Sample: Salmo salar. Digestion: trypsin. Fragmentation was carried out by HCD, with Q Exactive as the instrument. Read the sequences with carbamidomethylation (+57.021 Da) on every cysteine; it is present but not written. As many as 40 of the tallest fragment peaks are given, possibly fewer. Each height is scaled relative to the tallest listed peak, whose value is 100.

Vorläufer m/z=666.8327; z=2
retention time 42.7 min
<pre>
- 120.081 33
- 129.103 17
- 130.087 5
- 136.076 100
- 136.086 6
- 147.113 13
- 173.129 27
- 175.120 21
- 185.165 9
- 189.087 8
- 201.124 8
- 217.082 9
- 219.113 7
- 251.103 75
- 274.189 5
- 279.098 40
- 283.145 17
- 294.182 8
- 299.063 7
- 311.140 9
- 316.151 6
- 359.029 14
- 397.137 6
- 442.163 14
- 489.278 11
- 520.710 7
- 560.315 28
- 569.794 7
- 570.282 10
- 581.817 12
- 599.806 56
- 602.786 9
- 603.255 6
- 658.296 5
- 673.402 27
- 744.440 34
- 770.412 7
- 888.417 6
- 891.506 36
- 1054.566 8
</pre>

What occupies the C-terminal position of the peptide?
R = arginine.

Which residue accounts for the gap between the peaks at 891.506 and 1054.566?
Subtraction gives 163.060, which matches the residue mass of tyrosine (Y) (163.063).

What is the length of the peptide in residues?
Residue count: 11.

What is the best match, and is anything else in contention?
DYYFALANTVR (prob. 99%)

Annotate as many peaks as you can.
136.08	immonium Y
251.10	a2
279.10	b2
891.51	y8
744.44	y7
120.08	immonium F
560.32	y5
173.13	TV-CO internal
673.40	y6
175.12	y1
283.15	YF-CO internal
442.16	b3
489.28	y4
311.14	YF internal
1054.57	y9
201.12	TV internal
219.11	FA internal
274.19	y2

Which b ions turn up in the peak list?
b2 and b3.

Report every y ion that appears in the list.
y1, y2, y4, y5, y6, y7, y8 and y9.

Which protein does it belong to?
Alpha-1,4 glucan phosphorylase (pygma, A0A1S3L2W8), residues 51 to 61 (not unique: other genes encoding it, 1).